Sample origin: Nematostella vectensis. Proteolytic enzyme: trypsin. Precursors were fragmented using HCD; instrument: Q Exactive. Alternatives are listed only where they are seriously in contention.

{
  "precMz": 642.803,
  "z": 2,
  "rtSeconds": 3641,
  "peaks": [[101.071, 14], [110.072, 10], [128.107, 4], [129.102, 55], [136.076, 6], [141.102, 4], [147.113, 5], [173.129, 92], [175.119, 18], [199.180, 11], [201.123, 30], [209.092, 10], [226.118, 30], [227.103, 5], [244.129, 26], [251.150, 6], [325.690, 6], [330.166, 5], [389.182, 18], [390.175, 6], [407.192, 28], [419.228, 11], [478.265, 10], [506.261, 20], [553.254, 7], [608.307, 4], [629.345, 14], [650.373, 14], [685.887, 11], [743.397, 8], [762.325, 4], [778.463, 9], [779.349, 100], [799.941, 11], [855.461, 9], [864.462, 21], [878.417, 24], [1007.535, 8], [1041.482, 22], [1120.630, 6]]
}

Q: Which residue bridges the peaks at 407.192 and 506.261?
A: They sit 99.069 apart, and that matches valine (V) (residue mass 99.068).

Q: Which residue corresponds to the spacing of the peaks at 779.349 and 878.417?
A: Gap of 99.068 observed, consistent with residue mass 99.068 for valine (V).

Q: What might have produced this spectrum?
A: DKYVPEFAC(cam)R, probability 0.99

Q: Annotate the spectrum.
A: Imm-Y (136.08) | y1 (175.12) | b2-H2O (226.12) | b2-NH3 (227.10) | b2 (244.13) | b3-H2O (389.18) | y6++ (390.18) | b3 (407.19) | a4 (478.27) | b4 (506.26) | y4 (553.25) | y6-NH3 (762.33) | y6 (779.35) | y7 (878.42) | y8 (1041.48)